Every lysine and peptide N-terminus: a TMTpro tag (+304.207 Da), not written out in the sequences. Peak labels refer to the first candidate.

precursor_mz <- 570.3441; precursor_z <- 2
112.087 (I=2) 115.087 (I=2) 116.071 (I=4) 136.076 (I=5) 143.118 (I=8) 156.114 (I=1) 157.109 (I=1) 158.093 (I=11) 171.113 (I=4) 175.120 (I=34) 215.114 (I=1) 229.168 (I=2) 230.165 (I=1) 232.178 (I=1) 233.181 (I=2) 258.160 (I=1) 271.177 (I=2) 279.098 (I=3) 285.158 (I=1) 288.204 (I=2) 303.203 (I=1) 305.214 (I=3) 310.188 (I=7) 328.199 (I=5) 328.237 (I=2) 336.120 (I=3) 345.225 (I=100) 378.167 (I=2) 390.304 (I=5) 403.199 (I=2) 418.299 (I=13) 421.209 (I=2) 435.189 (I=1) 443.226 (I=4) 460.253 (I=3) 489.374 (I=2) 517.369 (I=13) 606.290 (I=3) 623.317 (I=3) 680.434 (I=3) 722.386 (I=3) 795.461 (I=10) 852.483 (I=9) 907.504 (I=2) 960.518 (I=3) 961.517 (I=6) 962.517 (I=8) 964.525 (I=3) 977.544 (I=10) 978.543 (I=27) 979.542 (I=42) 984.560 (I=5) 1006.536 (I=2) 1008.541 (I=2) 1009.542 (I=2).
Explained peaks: y1 at 175.120, y2 at 288.204, y3 at 345.225, y4 at 460.253, y5 at 623.317, y6 at 722.386, b1 at 418.299, b2 at 517.369, b3 at 680.434, b4 at 795.461, b5 at 852.483, y1-H2O at 157.109, y1-NH3 at 158.093, y2-NH3 at 271.177, y3-NH3 at 328.199, y4-NH3 at 443.226, y5-NH3 at 606.290, a1 at 390.304, a2 at 489.374, internal-GI-CO at 143.118, internal-GI at 171.113, internal-YD at 279.098, internal-YDG at 336.120, internal-VYD at 378.167, internal-VYDG at 435.189, Imm-R-NH3 at 112.087, Imm-Y at 136.076, intact tag at 305.214
Potential peptides:
1) LVYDGIR (confidence 99%)
Modified residues: only the fixed ones | Theoretical neutral mass: 1138.6671 Da | Matched intensity: 64% | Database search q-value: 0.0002 | Taxon: Mus musculus | Precursor neutral mass: 1138.674 Da | Order taken from the database: none

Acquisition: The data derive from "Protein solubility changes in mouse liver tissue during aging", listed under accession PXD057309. The sample material stems from Mus musculus. Recorded for this sample: run type: fraction series; material: liver; fraction: 40. Protease used: trypsin. Mass spectrometer: Orbitrap Exploris 480. Fragmentation method: HCD.